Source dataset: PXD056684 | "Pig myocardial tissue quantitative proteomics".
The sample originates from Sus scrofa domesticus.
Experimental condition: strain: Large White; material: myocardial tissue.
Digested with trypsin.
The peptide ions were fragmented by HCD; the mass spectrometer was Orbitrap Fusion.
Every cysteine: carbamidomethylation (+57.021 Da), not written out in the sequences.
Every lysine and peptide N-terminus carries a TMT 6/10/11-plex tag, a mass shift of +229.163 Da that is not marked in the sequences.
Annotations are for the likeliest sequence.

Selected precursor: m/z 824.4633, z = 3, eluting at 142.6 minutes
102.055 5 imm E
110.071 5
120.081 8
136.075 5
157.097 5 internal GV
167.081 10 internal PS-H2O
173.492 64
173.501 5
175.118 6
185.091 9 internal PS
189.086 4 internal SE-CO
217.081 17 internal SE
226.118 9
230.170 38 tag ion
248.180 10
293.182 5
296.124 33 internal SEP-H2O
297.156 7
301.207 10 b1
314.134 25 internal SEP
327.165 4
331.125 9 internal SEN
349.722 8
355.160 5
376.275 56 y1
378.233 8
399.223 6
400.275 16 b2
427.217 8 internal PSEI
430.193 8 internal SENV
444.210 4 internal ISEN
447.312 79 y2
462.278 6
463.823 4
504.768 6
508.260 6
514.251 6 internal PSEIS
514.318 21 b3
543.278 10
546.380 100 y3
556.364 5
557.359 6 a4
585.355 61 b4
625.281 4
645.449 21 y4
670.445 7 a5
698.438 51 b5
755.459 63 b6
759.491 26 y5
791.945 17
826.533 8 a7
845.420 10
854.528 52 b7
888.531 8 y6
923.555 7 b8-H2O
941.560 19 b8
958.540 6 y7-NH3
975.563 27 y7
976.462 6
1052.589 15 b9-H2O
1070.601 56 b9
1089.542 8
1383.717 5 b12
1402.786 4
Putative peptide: AVNAIGVSEPSEISENVVAK, 99%
Modified residues: only the fixed ones
Formula: C102[13C]8H185N25[15N]2O36
Matched intensity: 79%
Order taken from the database: P10-E12